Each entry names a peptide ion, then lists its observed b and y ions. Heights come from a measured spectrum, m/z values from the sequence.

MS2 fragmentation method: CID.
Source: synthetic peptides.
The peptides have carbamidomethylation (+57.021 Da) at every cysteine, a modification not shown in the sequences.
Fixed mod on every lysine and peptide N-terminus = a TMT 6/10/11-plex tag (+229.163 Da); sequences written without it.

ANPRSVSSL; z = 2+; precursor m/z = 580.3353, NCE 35
1028.569[1%] "b8"
941.537[6%] "b7"
859.463[44%] "y8"
854.505[9%] "b6"
755.436[5%] "b5"
745.420[68%] "y7"
668.404[18%] "b4"
648.367[4%] "y6"
514.788[90%] "b8^2"
512.303[7%] "b3"
492.266[17%] "y5"
471.272[60%] "b7^2"
430.235[3%] "y8^2"
427.756[25%] "b6^2"
415.250[100%] "b2"
405.234[6%] "y4"
378.222[23%] "b5^2"
373.214[2%] "y7^2"
334.706[67%] "b4^2"
324.687[1%] "y6^2"
306.166[14%] "y3"
301.207[37%] "b1"
219.134[15%] "y2"

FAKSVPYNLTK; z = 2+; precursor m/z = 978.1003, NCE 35
1579.925[27%] "b10"
1578.962[21%] "y10"
1507.925[18%] "y9"
1478.877[29%] "b9"
1365.793[22%] "b8"
1251.750[14%] "b7"
1150.667[67%] "y8"
1088.687[1%] "b6"
1063.635[26%] "y7"
991.634[100%] "b5"
892.566[73%] "b4"
867.514[8%] "y5"
805.534[64%] "b3"
789.985[35%] "y10^2"
754.466[12%] "y9^2"
739.942[14%] "b9^2"
704.450[20%] "y4"
683.400[10%] "b8^2"
626.379[2%] "b7^2"
590.407[18%] "y3"
532.321[6%] "y7^2"
496.321[7%] "b5^2"
477.323[32%] "y2"
448.276[8%] "b2"
377.239[13%] "b1"
376.276[29%] "y1"

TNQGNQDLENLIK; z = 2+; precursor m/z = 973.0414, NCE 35
1614.865[10%] "y12"
1569.807[47%] "b12"
1500.822[4%] "y11"
1456.723[34%] "b11"
1372.763[22%] "y10"
1343.639[22%] "b10"
1315.742[9%] "y9"
1229.596[39%] "b9"
1201.699[13%] "y8"
1100.553[18%] "b8"
1073.640[18%] "y7"
987.469[100%] "b7"
958.613[82%] "y6"
872.442[23%] "b6"
845.529[18%] "y5"
744.384[19%] "b5"
716.487[50%] "y4"
630.341[10%] "b4"
602.444[20%] "y3"
573.319[19%] "b3"
489.360[28%] "y2"
445.261[12%] "b2"
376.276[66%] "y1"
331.218[7%] "b1"

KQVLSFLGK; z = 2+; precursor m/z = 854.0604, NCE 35
1331.845[36%] "b8"
1274.824[62%] "b7"
1161.740[34%] "b6"
1120.693[77%] "y8"
1014.671[41%] "b5"
992.634[44%] "y7"
927.639[83%] "b4"
893.566[77%] "y6"
814.555[88%] "b3"
780.482[100%] "y5"
715.487[73%] "b2"
693.450[48%] "y4"
666.426[6%] "b8^2"
637.915[14%] "b7^2"
587.428[84%] "b1"
581.373[15%] "b6^2"
560.850[5%] "y8^2"
546.381[50%] "y3"
507.839[13%] "b5^2"
464.323[12%] "b4^2"
447.287[5%] "y6^2"
433.297[78%] "y2"
376.276[35%] "y1"

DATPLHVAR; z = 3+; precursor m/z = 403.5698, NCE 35
727.419[45%] "b5"
692.420[8%] "y6"
595.367[24%] "y5"
517.795[14%] "b8^2"
517.282[61%] "b3"
482.283[100%] "y4"
432.756[34%] "y8^2"
416.234[8%] "b2"
397.238[97%] "y7^2"
346.714[41%] "y6^2"
345.224[83%] "y3"
246.156[21%] "y2"
241.645[66%] "y4^2"
175.119[14%] "y1"

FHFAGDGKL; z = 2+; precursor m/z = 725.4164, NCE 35
1073.594[21%] "y8"
961.473[1%] "b7"
936.535[25%] "y7"
904.451[67%] "b6"
789.467[31%] "y6"
732.403[6%] "b4"
718.430[15%] "y5"
661.408[49%] "y4"
659.869[100%] "b8^2"
546.381[93%] "y3"
537.301[9%] "y8^2"
514.298[20%] "b2"
489.360[2%] "y2"
377.239[19%] "b1"

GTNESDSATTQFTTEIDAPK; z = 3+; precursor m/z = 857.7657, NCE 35
1670.771[1%] "b14"
1569.723[4%] "b13"
1468.675[8%] "b12"
1321.607[15%] "b11"
1250.683[1%] "y9"
1193.548[10%] "b10"
1103.615[4%] "y8"
1092.501[12%] "b9"
1035.507[1%] "y17^2"
1002.567[4%] "y7"
991.453[15%] "b8"
920.416[3%] "b7"
901.519[10%] "y6"
833.384[5%] "b6"
826.441[23%] "y13^2"
772.477[20%] "y5"
740.398[1%] "y11^2"
718.357[2%] "b5"
689.874[2%] "y10^2"
659.393[47%] "y4"
631.325[6%] "b4"
625.845[2%] "y9^2"
544.366[21%] "y3"
502.282[2%] "b3"
473.328[100%] "y2"
388.239[1%] "b2"
376.276[10%] "y1"

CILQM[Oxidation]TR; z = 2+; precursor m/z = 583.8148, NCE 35
992.511[21%] "b6"
891.463[18%] "b5"
777.429[33%] "y6"
744.428[100%] "b4"
664.345[27%] "y5"
616.369[71%] "b3"
503.285[55%] "b2"
423.202[4%] "y3"
390.201[54%] "b1"
389.218[4%] "y6^2"
276.167[15%] "y2"
175.119[14%] "y1"

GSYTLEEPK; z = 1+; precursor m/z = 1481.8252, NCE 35
1195.641[4%] "y8"
1108.609[5%] "y7"
1106.557[6%] "b8"
1009.504[100%] "b7"
945.545[8%] "y6"
880.461[47%] "b6"
844.498[6%] "y5"
751.419[14%] "b5"
731.414[7%] "y4"
638.335[11%] "b4"
602.371[8%] "y3"
537.287[5%] "b3"
473.328[33%] "y2"

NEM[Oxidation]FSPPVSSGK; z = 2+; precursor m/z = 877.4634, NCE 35
1410.714[4%] "y11"
1378.651[4%] "b11"
1321.630[3%] "b10"
1281.671[11%] "y10"
1234.598[6%] "b9"
1147.566[13%] "b8"
1134.636[13%] "y9"
987.567[28%] "y8"
951.444[2%] "b6"
900.535[100%] "y7"
854.392[51%] "b5"
803.482[12%] "y6"
767.360[20%] "b4"
706.430[3%] "y5"
705.860[3%] "y11^2"
620.291[8%] "b3"
607.361[24%] "y4"
520.329[12%] "y3"
473.256[26%] "b2"
450.771[2%] "y7^2"
433.297[6%] "y2"
376.276[6%] "y1"
344.213[6%] "b1"

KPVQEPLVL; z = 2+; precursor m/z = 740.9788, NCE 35
1250.787[5%] "b7"
1040.651[69%] "b5"
911.608[22%] "b4"
894.529[15%] "y8"
783.549[12%] "b3"
684.481[7%] "b2"
675.431[90%] "b8^2"
625.897[100%] "b7^2"
570.350[95%] "y5"
456.308[14%] "b4^2"
441.307[10%] "y4"
231.170[3%] "y2"

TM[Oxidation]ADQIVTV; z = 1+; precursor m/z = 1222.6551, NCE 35
1105.576[42%] "b8"
1004.528[100%] "b7"
905.460[69%] "b6"
792.376[26%] "b5"
664.317[40%] "b4"
549.290[3%] "b3"
478.253[2%] "b2"

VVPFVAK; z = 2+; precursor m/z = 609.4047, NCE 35
889.571[25%] "y6"
842.534[4%] "b6"
790.502[100%] "y5"
771.497[6%] "b5"
693.450[3%] "y4"
672.428[3%] "b4"
546.381[6%] "y3"
447.313[12%] "y2"
445.289[2%] "y6^2"
428.307[61%] "b2"
395.755[1%] "y5^2"
376.276[7%] "y1"
329.239[40%] "b1"